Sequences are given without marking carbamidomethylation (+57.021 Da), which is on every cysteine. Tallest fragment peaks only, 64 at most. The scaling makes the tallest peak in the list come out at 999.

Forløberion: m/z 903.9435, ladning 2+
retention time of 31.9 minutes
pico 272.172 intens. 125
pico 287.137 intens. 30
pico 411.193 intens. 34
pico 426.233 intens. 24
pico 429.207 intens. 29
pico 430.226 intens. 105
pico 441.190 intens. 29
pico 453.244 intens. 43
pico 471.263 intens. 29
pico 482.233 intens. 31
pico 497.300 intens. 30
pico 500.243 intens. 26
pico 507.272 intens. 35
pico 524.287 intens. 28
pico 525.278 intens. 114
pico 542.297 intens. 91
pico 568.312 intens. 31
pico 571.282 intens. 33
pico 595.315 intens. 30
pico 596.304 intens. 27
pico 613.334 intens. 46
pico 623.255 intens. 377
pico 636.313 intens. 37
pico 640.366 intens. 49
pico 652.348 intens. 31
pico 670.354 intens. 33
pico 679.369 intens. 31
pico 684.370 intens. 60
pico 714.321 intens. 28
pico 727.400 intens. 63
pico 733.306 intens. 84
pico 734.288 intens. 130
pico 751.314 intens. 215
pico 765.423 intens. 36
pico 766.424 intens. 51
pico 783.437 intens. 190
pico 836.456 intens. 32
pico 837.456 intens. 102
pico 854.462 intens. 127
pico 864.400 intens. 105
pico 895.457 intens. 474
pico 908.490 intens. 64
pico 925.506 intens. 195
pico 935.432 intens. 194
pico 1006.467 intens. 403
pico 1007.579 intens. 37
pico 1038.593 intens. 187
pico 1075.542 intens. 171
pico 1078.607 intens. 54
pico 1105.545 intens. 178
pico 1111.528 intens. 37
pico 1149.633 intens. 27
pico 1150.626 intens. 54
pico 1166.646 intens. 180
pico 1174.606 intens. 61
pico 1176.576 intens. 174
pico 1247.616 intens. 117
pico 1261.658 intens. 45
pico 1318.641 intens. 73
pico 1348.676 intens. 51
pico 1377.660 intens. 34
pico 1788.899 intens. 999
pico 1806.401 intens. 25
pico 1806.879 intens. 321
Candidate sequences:
1. ELDTSSVGYQSPLPADK (confidence 90%)
Modifications: none
Elemental formula: C78H123N19O30
Mass error: +2.3 ppm
Bonds covered: 7 of 16
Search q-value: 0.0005
Residues the ladder does not order: E1-T4, G8-Q10, P12-L13, P14-K17
Peak annotations: y4 (430.226), b4-H2O (441.190), y6 (640.366), b7-H2O (714.321), y7 (727.400), y8-H2O (837.456), y10 (1075.542), y11 (1174.606), y12 (1261.658), y13 (1348.676), b13 (1377.660), precursor (1806.879)

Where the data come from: Sample conditions: organism: Hordeum vulgare; strain: Golden Promise; material: embryo; extract: phosphopeptide enrichment (HAMMOC, titania). Digestion of the proteins employed trypsin. The mass spectrometer was TripleTOF 5600.